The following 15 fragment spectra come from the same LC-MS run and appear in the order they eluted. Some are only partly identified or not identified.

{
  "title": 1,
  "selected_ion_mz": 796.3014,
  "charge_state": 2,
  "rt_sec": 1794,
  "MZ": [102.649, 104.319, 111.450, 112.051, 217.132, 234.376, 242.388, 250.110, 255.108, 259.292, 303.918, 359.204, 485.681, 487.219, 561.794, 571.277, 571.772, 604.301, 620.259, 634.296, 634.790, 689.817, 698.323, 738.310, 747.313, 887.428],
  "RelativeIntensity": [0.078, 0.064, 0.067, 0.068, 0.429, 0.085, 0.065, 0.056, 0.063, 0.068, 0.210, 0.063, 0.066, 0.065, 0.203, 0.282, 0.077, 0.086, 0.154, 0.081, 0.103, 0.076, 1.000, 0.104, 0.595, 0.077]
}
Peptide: none found

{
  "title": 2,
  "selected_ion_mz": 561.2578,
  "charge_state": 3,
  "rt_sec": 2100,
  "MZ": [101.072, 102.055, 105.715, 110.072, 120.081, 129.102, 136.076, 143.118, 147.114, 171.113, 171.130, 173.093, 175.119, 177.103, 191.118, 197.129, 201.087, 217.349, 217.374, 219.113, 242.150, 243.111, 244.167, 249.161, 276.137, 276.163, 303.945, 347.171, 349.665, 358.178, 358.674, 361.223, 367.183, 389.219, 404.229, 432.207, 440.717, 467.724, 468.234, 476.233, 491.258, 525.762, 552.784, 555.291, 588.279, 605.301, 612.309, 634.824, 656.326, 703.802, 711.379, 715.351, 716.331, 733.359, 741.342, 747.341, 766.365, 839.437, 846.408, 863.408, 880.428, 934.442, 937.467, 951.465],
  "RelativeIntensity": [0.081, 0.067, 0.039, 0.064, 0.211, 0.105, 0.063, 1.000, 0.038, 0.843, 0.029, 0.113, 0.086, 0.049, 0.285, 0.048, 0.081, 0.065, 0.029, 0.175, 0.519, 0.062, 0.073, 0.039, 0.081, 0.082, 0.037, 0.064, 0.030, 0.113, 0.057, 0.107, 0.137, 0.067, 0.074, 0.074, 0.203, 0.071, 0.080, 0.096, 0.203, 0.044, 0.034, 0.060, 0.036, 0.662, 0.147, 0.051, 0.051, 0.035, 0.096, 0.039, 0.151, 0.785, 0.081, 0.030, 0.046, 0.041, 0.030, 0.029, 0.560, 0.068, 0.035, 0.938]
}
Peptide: not identified

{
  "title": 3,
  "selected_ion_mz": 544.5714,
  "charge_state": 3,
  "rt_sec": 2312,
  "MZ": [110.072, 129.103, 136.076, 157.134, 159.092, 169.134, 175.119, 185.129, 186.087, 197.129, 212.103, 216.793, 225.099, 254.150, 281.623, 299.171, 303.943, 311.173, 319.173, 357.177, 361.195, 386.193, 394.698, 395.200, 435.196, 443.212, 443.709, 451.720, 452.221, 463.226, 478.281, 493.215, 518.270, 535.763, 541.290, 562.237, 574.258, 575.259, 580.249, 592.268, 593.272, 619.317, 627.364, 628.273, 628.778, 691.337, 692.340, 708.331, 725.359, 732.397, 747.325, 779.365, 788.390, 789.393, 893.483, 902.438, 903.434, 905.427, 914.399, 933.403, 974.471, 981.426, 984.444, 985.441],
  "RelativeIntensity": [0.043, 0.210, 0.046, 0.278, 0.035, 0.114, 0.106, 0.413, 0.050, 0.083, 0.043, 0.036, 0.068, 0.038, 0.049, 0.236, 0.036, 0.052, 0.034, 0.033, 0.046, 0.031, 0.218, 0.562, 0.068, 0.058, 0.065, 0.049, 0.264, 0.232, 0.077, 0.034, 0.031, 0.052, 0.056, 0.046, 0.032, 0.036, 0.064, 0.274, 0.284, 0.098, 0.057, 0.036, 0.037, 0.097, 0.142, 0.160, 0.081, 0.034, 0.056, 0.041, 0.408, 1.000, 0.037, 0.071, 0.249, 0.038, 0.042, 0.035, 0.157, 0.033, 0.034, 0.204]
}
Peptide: unknown
Some peaks fit a peptide that may have been co-isolated: IANPVEGSSGR (2+), giving 175.119 y1+ | 185.129 b2+ | 299.171 b3+ | 319.173 y3+ | 463.226 y5+ | 592.268 y6+ | 691.337 y7+ | 788.390 y8+ | 902.438 y9+

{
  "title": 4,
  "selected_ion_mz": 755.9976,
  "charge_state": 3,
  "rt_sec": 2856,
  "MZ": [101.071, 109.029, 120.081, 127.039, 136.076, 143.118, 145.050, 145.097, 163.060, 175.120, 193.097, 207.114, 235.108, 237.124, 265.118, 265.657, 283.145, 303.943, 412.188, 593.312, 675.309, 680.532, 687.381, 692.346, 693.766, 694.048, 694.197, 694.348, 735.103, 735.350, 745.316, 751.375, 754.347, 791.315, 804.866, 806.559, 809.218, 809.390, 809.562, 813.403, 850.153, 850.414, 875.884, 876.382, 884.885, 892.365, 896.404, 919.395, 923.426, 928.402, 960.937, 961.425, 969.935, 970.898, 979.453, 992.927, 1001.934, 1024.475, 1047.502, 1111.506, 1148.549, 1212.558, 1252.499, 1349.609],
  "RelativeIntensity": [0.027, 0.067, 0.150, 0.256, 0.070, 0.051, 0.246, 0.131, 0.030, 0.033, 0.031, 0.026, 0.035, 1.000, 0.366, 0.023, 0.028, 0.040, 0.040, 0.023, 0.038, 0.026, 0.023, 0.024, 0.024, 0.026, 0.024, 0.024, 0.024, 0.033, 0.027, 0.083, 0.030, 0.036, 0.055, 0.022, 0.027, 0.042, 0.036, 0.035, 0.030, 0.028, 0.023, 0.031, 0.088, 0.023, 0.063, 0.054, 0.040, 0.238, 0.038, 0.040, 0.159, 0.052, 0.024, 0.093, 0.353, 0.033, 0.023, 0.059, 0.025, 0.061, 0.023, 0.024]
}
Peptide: unknown

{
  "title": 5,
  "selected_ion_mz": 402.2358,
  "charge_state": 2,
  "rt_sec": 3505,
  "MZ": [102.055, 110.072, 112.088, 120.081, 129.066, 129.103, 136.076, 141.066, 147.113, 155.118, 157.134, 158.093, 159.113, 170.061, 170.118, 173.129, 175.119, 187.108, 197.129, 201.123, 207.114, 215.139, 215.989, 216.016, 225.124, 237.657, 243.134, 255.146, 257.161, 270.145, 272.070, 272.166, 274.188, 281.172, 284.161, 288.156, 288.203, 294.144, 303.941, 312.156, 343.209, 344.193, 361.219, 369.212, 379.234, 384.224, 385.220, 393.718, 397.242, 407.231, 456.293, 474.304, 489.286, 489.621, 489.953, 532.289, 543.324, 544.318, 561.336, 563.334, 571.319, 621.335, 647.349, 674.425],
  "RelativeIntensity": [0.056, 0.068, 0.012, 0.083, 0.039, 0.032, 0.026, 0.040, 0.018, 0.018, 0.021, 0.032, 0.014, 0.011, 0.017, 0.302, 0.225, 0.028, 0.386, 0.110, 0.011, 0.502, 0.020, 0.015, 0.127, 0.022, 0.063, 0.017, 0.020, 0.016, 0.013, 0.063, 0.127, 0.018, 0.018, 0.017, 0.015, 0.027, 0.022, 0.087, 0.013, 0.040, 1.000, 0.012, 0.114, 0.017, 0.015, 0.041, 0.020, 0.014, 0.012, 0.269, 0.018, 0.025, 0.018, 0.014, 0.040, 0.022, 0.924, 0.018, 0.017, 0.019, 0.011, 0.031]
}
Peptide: ELSLSVR - 95%
Modified residues: none; Calculated mass: 802.4549 Da; Precursor mass error: +2.7 ppm
Fragment ions: 361.219 y3+ | 561.336 y5+ | 215.139 a2+ | 173.129 internal-LS-CO | 474.304 y4+ | 175.119 y1+ | 225.124 b2-H2O+ | 274.188 y2+ | 201.123 internal-LS | 312.156 b3-H2O+ | 272.166 y5-H2O++ | 243.134 b2+ | 102.055 a1+ | 393.718 parent-NH3++ | 344.193 y3-NH3+ | 543.324 y5-H2O+ | 158.093 y1-NH3+ | 674.425 y6+ | 187.108 internal-SV | 237.657 y4++ | 257.161 y2-NH3+ | 281.172 y5++ | 288.156 internal-SLS | 270.145 internal-SLS-H2O | 159.113 internal-SV-CO | 343.209 y3-H2O+ | 456.293 y4-H2O+ | 112.088 imm R-NH3

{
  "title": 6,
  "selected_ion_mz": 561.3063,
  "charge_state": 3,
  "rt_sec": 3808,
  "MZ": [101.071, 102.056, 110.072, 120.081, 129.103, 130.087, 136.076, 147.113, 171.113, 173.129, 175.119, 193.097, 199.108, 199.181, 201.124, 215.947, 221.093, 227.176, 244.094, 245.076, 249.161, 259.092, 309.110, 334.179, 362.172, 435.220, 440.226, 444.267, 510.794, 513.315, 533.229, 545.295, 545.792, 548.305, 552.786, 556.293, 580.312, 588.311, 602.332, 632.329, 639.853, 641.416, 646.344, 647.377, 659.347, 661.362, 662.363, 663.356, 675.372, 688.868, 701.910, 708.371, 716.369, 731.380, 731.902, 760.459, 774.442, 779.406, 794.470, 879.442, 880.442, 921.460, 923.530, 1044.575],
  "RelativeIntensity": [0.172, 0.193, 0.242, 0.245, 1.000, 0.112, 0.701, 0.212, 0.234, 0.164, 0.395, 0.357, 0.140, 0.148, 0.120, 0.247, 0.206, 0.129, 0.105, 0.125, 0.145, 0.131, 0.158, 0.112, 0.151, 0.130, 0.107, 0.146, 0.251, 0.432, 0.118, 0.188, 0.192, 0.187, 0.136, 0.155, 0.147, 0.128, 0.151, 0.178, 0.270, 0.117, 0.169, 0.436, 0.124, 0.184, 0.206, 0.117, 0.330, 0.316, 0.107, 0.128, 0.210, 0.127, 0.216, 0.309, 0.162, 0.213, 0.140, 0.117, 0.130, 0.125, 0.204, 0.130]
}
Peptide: no confident match
Some peaks fit a peptide that may have been co-isolated: TPYIVLSGSGK (2+), giving 147.113 y1+ | 199.108 b2+ | 362.172 b3+ | 435.220 y5+ | 548.305 y6+ | 647.377 y7+ | 760.459 y8+ | 774.442 b7+

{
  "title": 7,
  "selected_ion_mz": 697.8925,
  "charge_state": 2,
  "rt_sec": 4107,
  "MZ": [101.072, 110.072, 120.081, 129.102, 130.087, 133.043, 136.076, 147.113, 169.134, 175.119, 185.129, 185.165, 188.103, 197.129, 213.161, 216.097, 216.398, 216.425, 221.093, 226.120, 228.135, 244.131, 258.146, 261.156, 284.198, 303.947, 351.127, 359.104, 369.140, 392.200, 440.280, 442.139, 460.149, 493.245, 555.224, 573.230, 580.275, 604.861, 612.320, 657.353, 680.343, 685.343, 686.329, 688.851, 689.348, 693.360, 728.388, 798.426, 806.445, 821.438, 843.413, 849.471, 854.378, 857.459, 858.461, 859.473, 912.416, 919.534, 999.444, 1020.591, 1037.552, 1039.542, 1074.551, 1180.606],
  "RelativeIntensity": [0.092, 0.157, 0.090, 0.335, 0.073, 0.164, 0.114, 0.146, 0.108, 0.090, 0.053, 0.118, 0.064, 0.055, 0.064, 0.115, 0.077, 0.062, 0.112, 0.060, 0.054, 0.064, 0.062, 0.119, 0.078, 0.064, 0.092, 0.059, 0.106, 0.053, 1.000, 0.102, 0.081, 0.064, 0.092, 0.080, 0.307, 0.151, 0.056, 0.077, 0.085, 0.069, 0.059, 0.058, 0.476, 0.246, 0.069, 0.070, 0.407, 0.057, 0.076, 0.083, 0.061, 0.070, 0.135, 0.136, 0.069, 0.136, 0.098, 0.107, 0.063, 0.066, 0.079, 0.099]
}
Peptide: KMDGYILSLVQK - 50%; else AIVKSPIIC[Carbamidomethyl]HEK - 5%; else something else - 45%
Fragment ions under the best match: 129.102 y1-H2O+ | 147.113 y1+ | 136.076 imm Y | 1020.591 y9+ | 101.072 imm Q | 130.087 y1-NH3+ | 258.146 y2-NH3+ | 821.438 b7+
Likely also present: QSC[Carbamidomethyl]TILISTMNK (2+), giving 216.097 b2+ | 261.156 y2+ | 493.245 y4+ | 580.275 y5+ | 693.360 y6+ | 806.445 y7+ | 919.534 y8+ | 1180.606 y10+

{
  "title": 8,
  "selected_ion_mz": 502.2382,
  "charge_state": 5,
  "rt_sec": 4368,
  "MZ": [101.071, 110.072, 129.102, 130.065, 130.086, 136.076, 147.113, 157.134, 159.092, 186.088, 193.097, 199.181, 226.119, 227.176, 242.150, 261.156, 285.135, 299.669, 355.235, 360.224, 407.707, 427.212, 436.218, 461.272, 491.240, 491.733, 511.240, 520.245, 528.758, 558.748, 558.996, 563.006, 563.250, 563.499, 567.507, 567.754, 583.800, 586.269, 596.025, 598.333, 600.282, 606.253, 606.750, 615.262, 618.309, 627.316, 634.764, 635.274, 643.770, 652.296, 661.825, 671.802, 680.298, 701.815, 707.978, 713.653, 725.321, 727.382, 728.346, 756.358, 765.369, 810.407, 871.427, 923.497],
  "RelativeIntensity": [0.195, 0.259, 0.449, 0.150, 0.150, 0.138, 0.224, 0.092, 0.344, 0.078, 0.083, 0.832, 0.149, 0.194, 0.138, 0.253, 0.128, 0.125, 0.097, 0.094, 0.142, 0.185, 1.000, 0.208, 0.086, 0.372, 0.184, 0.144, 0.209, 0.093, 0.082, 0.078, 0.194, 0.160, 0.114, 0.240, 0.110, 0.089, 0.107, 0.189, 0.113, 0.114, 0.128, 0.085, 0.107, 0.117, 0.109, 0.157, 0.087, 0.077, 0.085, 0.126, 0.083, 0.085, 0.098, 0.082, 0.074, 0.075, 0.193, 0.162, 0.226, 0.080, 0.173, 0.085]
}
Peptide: none found
Some peaks fit a peptide that may have been co-isolated: LIQFHFHWGSSDGQGSEHTVNK (5+), giving 147.113 y1+ | 227.176 b2+ | 261.156 y2+ | 355.235 b3+ | 360.224 y3+ | 461.272 y4+ | 598.333 y5+ | 871.427 y8+

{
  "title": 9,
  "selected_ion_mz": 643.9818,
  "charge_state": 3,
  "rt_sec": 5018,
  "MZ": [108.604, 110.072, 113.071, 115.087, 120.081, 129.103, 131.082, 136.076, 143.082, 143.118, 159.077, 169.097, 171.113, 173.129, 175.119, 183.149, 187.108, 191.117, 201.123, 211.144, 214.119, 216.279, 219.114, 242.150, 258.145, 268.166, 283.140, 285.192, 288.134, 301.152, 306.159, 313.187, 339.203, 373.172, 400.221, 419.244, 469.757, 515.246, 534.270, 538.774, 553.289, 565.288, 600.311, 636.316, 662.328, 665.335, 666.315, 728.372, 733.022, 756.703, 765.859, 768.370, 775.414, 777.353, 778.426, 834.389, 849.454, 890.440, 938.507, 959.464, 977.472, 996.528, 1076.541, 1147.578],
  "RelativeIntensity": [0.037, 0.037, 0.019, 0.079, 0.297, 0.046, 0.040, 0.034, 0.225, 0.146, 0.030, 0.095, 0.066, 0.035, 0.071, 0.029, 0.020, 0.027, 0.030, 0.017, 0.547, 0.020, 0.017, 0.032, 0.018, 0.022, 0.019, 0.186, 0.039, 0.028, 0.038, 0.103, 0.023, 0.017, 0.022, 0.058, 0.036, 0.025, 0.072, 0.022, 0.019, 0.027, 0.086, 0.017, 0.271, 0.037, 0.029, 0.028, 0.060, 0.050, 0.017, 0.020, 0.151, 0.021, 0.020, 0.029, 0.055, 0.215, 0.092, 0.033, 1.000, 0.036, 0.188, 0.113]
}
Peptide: YVRYESELQMPDIMR - 35%; else something else - 65%
Fragment ions: 890.440 y7+ | 534.270 y4+ | 175.119 y1+ | 419.244 b3+ | 306.159 y2+ | 136.076 imm Y | 666.315 y11-NH3++ | 834.389 y13++ | 565.288 b4-NH3+ | 283.140 b4-NH3++ | 373.172 y6-NH3++

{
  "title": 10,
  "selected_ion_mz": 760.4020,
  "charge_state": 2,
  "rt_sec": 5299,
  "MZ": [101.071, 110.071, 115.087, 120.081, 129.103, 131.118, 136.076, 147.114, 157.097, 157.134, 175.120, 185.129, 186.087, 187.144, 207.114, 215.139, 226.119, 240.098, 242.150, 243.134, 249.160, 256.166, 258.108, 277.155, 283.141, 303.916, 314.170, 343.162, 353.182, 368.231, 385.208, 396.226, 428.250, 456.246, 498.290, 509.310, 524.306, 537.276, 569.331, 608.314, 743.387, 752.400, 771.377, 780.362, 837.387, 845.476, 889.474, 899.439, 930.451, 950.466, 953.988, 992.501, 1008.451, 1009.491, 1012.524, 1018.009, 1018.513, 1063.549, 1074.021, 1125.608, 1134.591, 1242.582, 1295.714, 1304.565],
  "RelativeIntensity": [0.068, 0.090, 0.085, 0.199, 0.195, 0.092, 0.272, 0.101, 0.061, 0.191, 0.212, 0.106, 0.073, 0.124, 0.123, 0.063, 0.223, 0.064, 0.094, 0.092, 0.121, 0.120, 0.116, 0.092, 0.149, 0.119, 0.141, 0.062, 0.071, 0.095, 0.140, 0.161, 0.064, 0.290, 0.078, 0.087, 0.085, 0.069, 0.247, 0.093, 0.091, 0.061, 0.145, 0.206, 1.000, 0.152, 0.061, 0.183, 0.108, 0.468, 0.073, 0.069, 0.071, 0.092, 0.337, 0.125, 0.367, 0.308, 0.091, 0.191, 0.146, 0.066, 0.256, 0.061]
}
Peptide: not identified

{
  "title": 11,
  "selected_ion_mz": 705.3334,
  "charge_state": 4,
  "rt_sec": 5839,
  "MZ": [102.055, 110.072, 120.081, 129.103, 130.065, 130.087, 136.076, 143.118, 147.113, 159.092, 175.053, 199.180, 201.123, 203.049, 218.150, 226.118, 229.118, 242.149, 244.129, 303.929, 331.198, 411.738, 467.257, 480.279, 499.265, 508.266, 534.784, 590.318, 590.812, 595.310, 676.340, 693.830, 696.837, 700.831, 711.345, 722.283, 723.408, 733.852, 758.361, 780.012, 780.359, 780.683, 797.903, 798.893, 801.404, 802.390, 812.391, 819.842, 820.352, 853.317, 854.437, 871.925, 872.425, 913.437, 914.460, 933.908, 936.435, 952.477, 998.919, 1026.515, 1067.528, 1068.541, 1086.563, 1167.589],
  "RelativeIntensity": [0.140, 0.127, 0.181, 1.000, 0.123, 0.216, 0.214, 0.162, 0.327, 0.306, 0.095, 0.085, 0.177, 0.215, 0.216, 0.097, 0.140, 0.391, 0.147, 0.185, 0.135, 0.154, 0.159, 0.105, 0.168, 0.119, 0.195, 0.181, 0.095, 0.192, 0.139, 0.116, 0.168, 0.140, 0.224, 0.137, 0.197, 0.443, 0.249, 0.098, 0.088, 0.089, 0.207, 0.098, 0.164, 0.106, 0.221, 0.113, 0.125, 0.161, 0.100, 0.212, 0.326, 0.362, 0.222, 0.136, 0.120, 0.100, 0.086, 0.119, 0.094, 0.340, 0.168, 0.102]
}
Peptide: unknown

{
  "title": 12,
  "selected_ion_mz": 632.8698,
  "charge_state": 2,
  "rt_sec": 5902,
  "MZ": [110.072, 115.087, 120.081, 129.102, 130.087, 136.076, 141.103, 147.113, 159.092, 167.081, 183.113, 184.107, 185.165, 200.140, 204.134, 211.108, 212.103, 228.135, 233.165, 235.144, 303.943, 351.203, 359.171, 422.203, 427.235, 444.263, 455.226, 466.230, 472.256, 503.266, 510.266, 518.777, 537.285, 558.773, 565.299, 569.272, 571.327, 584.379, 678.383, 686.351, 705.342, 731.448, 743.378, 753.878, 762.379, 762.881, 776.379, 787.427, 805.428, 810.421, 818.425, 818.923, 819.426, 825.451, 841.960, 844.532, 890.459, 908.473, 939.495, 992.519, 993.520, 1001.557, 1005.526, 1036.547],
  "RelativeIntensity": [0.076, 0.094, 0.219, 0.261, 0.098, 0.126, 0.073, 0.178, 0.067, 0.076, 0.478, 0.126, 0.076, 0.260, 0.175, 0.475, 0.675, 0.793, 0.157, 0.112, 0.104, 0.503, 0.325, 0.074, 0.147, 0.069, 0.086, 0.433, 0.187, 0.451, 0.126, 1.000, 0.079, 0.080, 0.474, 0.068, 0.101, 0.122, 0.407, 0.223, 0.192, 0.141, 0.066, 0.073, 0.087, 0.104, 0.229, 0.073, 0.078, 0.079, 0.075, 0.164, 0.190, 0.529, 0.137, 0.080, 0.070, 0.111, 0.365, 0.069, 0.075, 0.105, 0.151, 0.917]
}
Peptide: no peptide assigned
Some peaks fit a peptide that may have been co-isolated: LNPNFLVDFGK (2+), giving 147.113 y1+ | 204.134 y2+ | 228.135 b2+ | 351.203 y3+ | 466.230 y4+ | 565.299 y5+ | 678.383 y6+ | 825.451 y7+ | 939.495 y8+ | 1036.547 y9+

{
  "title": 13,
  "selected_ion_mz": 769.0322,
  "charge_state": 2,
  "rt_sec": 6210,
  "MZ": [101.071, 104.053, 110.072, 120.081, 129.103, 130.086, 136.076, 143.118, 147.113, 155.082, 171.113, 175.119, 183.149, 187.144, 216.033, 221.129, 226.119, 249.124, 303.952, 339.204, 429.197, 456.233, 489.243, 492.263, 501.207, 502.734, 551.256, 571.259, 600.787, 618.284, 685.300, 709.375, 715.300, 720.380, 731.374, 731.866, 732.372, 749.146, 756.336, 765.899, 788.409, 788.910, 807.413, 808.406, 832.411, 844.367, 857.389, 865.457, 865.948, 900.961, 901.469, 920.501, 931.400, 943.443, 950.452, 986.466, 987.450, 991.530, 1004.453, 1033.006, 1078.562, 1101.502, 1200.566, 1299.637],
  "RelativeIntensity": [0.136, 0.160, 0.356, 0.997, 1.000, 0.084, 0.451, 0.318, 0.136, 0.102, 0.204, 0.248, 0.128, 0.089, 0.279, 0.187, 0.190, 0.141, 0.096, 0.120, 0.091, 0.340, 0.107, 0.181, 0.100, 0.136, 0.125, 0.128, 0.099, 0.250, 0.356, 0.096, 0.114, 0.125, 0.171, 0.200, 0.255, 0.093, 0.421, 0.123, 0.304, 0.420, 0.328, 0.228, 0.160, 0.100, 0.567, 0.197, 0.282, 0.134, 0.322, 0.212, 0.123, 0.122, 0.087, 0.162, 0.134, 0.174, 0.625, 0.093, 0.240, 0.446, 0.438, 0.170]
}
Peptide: none found

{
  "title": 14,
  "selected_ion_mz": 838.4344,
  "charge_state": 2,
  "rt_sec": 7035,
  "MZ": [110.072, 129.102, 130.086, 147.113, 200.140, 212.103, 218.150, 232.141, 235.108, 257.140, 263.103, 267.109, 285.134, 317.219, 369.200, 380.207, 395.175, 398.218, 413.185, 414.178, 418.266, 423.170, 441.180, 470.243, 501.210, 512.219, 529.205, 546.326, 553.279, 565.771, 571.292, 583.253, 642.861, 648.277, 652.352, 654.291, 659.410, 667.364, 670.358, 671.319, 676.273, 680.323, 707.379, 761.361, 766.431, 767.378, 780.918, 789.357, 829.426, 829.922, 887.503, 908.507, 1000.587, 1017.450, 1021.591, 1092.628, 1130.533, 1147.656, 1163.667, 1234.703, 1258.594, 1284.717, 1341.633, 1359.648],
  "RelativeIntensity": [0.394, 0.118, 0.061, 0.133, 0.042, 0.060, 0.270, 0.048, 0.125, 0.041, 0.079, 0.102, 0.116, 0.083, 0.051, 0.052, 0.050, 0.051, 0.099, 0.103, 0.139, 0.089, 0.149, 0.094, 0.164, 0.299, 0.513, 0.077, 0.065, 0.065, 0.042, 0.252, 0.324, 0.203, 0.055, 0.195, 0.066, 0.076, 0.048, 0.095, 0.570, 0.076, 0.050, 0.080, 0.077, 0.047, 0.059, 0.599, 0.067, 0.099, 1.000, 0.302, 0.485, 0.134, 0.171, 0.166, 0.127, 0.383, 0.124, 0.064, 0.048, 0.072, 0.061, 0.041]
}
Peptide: not identified

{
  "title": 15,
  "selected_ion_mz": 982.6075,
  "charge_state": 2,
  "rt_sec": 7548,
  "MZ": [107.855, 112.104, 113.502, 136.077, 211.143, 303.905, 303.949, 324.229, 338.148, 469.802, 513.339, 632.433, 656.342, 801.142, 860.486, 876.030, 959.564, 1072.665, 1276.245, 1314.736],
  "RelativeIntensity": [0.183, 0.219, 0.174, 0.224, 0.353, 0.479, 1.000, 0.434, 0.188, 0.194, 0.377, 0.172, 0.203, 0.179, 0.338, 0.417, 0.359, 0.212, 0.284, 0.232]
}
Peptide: LVPLLLNQLVFAEPVAVK via the M+1 peak - 85%; else something else - 15%
Modified residues: none; Calculated mass: 1962.1918 Da
Fragment ions: 324.229 internal-PLL | 876.030 y16++ | 513.339 y5+ | 959.564 y9+ | 860.486 y8+ | 1314.736 y12+

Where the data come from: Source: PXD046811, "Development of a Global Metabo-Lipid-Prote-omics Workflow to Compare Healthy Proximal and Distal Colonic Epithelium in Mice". The biological material was derived from Mus musculus. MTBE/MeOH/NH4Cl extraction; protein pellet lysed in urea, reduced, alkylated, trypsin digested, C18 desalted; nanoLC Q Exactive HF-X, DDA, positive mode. Digestion: trypsin. Spectra were acquired by HCD fragmentation; the instrument was Q Exactive HF-X.